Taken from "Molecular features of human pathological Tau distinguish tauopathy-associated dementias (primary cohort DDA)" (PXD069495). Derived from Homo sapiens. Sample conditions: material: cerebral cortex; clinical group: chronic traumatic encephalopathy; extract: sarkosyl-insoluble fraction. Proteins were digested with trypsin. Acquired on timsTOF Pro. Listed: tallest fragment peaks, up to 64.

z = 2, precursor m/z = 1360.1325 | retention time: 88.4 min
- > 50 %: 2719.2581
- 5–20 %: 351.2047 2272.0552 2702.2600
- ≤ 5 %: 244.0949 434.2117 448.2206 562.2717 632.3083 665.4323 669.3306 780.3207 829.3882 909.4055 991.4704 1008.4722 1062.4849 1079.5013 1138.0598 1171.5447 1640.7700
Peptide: NGYIPSNYVAPADSIQAEEWYFGK
Conf.: high, 90%
Calculated monoisotopic mass: 2718.2602 Da
Error: -3.6 ppm
Intensity explained: 89%
Bonds covered: 7 of 23
Species: Homo sapiens
Assignments: [(351.20, "y3"), (829.39, "y6"), (1640.77, "y14"), (2272.06, "y20"), (448.22, "b4"), (632.31, "b6"), (909.41, "b8"), (1008.47, "b9"), (1079.50, "b10"), (991.47, "b9-NH3"), (1062.48, "b10-NH3"), (2719.26, "parent")]